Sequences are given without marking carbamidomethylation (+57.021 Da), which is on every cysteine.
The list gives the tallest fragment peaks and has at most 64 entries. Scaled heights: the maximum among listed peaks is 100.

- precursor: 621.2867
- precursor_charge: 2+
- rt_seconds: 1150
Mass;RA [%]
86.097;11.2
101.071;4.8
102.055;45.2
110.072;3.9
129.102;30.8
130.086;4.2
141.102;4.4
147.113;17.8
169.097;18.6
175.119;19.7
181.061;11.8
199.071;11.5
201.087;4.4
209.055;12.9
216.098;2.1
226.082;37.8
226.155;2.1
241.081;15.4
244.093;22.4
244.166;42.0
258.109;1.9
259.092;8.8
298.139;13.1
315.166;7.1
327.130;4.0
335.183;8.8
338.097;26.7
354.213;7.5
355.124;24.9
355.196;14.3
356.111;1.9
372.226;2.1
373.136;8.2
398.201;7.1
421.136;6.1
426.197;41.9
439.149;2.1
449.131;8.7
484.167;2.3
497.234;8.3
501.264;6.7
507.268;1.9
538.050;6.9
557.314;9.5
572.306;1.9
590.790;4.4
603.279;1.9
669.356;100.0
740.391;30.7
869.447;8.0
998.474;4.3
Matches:
1) ENEEAPAEQPK (confident)
Mods: none | Elemental formula: C51H80N14O22 | Bond coverage: 9 of 10 | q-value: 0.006 | Protein: Heat shock protein (LMXM_18_1370, E9ARS1) | Location: 542-552 | Taxon: Leishmania mexicana | Measured neutral mass: 1240.559 Da
Annotation: 101.071 Q immonium; 102.055 a1; 129.102 y1-18; 130.086 y1-17; 141.102 internal-AP-28; 147.113 y1; 169.097 internal-AP; 201.087 internal-EA; 216.098 a2; 226.082 b2-18; 226.155 y2-18; 241.081 internal-EE-18; 244.093 b2; 244.166 y2; 258.109 internal-EQ; 259.092 internal-EE; 298.139 internal-EAP; 335.183 y6^2; 354.213 y3-18; 355.124 b3-18; 355.196 y3-17; 356.111 b3-17; 372.226 y3; 373.136 b3; 426.197 internal-PAEQ; 484.167 b4-18; 501.264 y4; 572.306 y5; 669.356 y6; 740.391 y7; 869.447 y8; 998.474 y9

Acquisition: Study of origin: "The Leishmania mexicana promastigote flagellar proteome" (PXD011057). Source organism: Leishmania mexicana MHOM/GT/2001/U1103. Sample conditions: run type: fraction series; time: promastigote stage; material: deflagellated cell bodies; extract: detergent-soluble (1% octylglucoside supernatant); fraction: gel slice 3. For digestion, trypsin was used. The instrument used was Q Exactive.